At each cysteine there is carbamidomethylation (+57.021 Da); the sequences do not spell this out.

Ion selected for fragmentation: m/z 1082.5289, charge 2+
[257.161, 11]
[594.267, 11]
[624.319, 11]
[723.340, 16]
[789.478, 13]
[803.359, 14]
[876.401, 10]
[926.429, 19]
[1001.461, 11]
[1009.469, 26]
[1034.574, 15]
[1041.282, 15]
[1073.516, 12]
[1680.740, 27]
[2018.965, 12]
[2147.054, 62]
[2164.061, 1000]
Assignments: 257.161 y2-H2O; 624.319 y5-H2O; 803.359 y13-H2O++; 876.401 y15++; 1001.461 y8; 1009.469 b18++; 1034.574 b10; 1073.516 p-H2O++; 1680.740 y14; 2164.061 p
Match: ITVVAGEHNIEETEHTEQK 0.90
Share of listed intensity explained: 88%
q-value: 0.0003
Protein match: Coagulation factor IX (F9, P00740)
Residues: 275-293
Neutral mass: 2163.043 Da
Stretches of unproven order: I1-V4, G6-I10, E12-Q18

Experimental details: The material is from Homo sapiens. The study examines how metabolic syndrome relates to restenosis after stenting in peripheral arterial disease, profiling the proteome and lysine 2-hydroxyisobutyrylation (Khib) in human femoral artery tissue. Whole-proteome and Khib-modified peptide analyses were performed on restenotic vessels from patients with and without metabolic syndrome. Digestion: trypsin. Which instrument? timsTOF Pro. Processing: isotope clusters collapsed and converted to charge 1; other peaks left as measured.